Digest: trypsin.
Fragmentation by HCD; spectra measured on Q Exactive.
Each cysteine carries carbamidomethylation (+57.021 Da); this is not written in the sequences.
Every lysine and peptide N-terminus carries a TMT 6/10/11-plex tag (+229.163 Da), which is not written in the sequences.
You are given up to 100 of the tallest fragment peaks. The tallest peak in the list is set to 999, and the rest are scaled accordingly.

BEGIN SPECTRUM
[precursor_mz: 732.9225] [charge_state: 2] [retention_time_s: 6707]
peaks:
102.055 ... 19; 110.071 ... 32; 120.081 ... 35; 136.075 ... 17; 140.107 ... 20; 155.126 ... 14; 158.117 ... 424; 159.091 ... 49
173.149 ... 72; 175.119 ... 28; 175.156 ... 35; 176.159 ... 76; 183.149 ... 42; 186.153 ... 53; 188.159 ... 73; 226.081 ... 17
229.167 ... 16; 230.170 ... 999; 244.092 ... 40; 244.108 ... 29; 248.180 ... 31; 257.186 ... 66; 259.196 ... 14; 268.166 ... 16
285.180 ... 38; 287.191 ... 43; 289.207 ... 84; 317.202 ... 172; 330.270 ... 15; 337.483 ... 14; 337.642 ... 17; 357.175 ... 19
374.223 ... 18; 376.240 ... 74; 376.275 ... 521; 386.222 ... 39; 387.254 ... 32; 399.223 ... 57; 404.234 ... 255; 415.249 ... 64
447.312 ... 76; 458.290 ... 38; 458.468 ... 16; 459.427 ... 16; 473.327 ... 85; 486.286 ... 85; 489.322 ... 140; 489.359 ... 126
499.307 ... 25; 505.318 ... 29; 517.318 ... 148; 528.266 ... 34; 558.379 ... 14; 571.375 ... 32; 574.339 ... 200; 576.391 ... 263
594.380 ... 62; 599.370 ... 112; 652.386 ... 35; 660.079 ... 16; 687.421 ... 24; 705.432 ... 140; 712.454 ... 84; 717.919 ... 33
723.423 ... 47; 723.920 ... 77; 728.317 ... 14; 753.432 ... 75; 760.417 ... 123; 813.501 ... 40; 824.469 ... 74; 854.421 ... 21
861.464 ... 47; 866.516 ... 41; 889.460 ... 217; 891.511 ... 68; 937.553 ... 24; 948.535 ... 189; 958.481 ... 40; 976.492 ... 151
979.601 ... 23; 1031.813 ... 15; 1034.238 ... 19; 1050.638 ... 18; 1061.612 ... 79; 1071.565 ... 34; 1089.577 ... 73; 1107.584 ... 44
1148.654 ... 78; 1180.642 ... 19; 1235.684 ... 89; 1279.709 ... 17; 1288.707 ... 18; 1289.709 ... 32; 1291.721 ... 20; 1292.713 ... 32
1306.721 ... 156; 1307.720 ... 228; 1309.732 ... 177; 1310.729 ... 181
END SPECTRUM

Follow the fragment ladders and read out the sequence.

Precursor record: m/z 732.9225 | charge 2+ | neutral mass 1463.830 Da.

y ladder, read from the C-terminal end, beginning with water plus a proton (19.018):
y1 376.275: +357.257 = K(+229.16)
y2 489.359: +113.084 = L/I
y3 576.391: +87.032 = S
y4 705.432: +129.041 = E
y5 891.511: +186.079 = W
y6 948.535: +57.024 = G
y7 1061.612: +113.077 = L/I
y8 1148.654: +87.042 = S
Gap from the last y ion to MH+: 316.18 = S with the terminal +229.16

b ladder, read from the N-terminal end, beginning with a proton (1.007):
b1 317.202: +316.195 = S with the terminal +229.16
b2 404.234: +87.032 = S
b3 517.318: +113.084 = L/I
b4 574.339: +57.021 = G
b5 760.417: +186.078 = W
b6 889.460: +129.043 = E
b7 976.492: +87.032 = S
b8 1089.577: +113.085 = L/I
What remains between the final b ion and the whole peptide (MH+, less water)? 357.25 = K(+229.16)

The match is SSLGWESLK (calculated mass 1463.839 Da). Caveat: nothing in these steps tells L from I.

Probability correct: 0.99
Fragment ions: 376.275 (y1), 489.359 (y2), 576.391 (y3), 705.432 (y4), 891.511 (y5), 948.535 (y6), 1061.612 (y7), 1148.654 (y8), 317.202 (b1), 404.234 (b2), 517.318 (b3), 574.339 (b4), 760.417 (b5), 889.460 (b6), 976.492 (b7), 1089.577 (b8), 558.379 (y3-H2O), 687.421 (y4-H2O), 386.222 (b2-H2O), 499.307 (b3-H2O), 958.481 (b7-H2O), 1071.565 (b8-H2O), 289.207 (a1), 376.240 (a2), 489.322 (a3), 861.464 (a6), 723.920 (precursor-H2O(2+)), 244.108 (internal GW), 102.055 (immonium E), 159.091 (immonium W), 230.170 (cleaved tag)